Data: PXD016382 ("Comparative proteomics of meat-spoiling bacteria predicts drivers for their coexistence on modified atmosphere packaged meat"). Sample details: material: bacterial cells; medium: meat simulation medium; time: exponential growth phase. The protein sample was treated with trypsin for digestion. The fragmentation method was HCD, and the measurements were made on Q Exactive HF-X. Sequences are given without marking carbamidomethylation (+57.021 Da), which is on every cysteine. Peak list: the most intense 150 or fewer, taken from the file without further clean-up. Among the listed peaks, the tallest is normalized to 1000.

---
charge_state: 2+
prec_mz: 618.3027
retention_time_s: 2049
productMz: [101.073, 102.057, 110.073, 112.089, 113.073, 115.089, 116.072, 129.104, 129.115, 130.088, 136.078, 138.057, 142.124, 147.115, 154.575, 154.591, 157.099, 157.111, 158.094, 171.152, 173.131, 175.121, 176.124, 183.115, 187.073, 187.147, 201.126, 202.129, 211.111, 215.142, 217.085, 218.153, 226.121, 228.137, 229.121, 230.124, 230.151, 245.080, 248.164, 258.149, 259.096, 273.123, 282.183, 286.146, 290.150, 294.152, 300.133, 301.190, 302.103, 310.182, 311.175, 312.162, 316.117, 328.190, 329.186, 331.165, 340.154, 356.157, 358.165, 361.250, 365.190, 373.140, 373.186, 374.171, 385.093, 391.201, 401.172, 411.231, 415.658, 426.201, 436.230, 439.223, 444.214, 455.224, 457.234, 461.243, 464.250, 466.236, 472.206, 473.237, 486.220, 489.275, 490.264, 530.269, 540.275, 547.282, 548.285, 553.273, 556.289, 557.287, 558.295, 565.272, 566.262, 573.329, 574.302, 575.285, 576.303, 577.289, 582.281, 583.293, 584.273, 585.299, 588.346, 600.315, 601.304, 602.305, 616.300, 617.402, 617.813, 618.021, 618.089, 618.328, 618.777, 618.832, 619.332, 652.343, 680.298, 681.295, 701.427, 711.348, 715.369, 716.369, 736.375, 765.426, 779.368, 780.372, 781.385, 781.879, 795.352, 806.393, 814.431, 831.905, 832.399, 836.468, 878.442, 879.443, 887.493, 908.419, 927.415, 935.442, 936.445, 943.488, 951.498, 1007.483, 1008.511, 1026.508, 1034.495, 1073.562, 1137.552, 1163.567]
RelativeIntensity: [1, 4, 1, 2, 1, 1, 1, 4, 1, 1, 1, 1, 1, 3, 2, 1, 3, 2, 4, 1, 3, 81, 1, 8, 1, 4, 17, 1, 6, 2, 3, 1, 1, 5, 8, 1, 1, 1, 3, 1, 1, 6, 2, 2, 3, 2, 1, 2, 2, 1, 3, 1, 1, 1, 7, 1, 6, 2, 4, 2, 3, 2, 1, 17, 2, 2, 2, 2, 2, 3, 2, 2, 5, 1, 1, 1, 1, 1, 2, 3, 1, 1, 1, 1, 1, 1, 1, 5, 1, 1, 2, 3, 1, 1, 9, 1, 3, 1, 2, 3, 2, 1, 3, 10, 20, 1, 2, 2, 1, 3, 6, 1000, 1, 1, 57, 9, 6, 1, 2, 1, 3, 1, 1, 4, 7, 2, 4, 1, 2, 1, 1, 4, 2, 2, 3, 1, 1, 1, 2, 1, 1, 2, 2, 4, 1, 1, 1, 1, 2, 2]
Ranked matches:
- EVEVVDEAAM[+15.9949]K, 99%
Theoretical neutral mass: 1234.5751 Da | Precursor error: +12.7 ppm | Bonds covered: 9 of 10 | Protein: Bifunctional protein PyrR (pyrR, A0A4R9CFH5) | Location: 7-17 | Precursor neutral mass: 1234.591 Da
Ions assigned: 147.12 y1; 294.15 y2; 365.19 y3; 436.23 y4; 565.27 y5; 680.30 y6; 779.37 y7; 878.44 y8; 1007.48 y9; 229.12 b2; 358.17 b3; 457.23 b4; 129.10 y1-H2O; 130.09 y1-NH3; 230.15 y2-CH4SO; 301.19 y3-CH4SO; 616.30 y6-CH4SO; 715.37 y7-CH4SO; 943.49 y9-CH4SO; 211.11 b2-H2O; 340.15 b3-H2O; 439.22 b4-H2O; 102.06 a1; 201.13 a2; 202.13 a2 iso1; 230.12 b2 iso1; 716.37 y7-CH4SO iso1; 780.37 y7 iso1; 879.44 y8 iso1
Likely co-fragmented peptide: VGEDAIVSTM[+15.9949]AK [z=2] - 157.10 b2; 218.15 y2; 286.15 b3; 401.17 b4; 466.24 y4; 472.21 b5; 553.27 y5; 585.30 b6; 652.34 y6; 765.43 y7; 836.47 y8; 951.50 y9; 1137.55 y11